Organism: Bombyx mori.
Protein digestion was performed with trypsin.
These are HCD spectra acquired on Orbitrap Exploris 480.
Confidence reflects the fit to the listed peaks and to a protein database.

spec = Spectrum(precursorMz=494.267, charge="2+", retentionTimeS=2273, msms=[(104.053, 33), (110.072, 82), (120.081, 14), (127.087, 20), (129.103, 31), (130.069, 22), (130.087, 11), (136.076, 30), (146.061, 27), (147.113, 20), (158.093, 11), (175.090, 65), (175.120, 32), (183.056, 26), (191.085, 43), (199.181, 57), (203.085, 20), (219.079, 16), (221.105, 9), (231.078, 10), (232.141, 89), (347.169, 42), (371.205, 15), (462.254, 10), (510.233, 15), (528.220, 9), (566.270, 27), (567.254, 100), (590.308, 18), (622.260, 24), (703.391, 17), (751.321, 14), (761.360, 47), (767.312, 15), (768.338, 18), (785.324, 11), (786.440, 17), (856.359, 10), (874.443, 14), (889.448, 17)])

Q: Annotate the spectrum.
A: 110.072 [imm. H], 120.081 [imm. F], 129.103 [y1-H2O], 130.087 [y1-NH3], 147.113 [y1], 199.181 [a2], 371.205 [y3], 528.220 [int. DQFH], 761.360 [y6], 874.443 [y7]

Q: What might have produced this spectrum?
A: LIDQFHSK, firm

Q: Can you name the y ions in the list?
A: y1, y3, y6 and y7.

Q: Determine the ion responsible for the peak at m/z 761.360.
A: Ion: y6. m/z: 761.360. Corresponds to the last 6 residues (DQFHSK), charge 1+.

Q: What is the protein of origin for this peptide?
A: Microtubule-actin cross-linking factor 1 (A0A8R2R6I4), residues 636 to 643 (shared; other genes: 25).

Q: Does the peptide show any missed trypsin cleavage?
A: No.